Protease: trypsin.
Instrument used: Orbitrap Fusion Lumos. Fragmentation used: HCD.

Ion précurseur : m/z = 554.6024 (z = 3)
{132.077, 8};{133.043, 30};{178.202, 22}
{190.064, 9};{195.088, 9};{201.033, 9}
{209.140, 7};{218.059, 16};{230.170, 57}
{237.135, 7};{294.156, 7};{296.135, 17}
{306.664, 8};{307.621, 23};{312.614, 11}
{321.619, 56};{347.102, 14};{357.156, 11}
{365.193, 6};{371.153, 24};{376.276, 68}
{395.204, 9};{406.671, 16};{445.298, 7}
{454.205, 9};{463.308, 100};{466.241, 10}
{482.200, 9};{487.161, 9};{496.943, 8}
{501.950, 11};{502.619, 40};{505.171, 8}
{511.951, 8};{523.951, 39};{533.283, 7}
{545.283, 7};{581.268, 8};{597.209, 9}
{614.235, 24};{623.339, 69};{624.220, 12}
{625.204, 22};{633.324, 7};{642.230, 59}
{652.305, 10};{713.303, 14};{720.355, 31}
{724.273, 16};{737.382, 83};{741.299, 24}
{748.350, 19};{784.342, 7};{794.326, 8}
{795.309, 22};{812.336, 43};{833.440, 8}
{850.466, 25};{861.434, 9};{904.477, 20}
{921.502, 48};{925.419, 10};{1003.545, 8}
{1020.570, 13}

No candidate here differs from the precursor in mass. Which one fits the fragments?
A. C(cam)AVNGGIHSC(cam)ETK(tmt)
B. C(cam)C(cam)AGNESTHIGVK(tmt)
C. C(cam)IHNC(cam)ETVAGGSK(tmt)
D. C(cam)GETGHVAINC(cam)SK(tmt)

Choose D, C(cam)GETGHVAINC(cam)SK(tmt). Matched b and y ion counts: 1 for A, 1 for B, 2 for C and 17 for D.

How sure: 99%
Annotation: 463.308 y2 | 737.382 y4 | 623.339 y3 | 376.276 y1 | 642.230 b6 | 230.170 whole tag | 321.619 b6 2+ | 921.502 y6 | 812.336 b8 | 720.355 y4-NH3 | 133.043 a1 | 850.466 y5 | 614.235 a6 | 741.299 b7 | 371.153 b7 2+ | 904.477 y6-NH3 | 296.135 internal TGH | 406.671 b8 2+ | 218.059 b2 | 347.102 b3 | 713.303 a7 | 1020.570 y7 | 624.220 b6-H2O | 312.614 b6-H2O 2+ | 925.419 b9 | 195.088 internal GH | 190.064 a2 | 487.161 b5-H2O | 395.204 internal TGHV | 454.205 b9-H2O 2+ | 1003.545 y7-NH3 | 505.171 b5 | 794.326 b8-H2O | 833.440 y5-NH3 | 237.135 internal HV | 294.156 internal GHV | 784.342 a8 | 209.140 internal HV-CO | 445.298 y2-H2O | 365.193 internal GHVA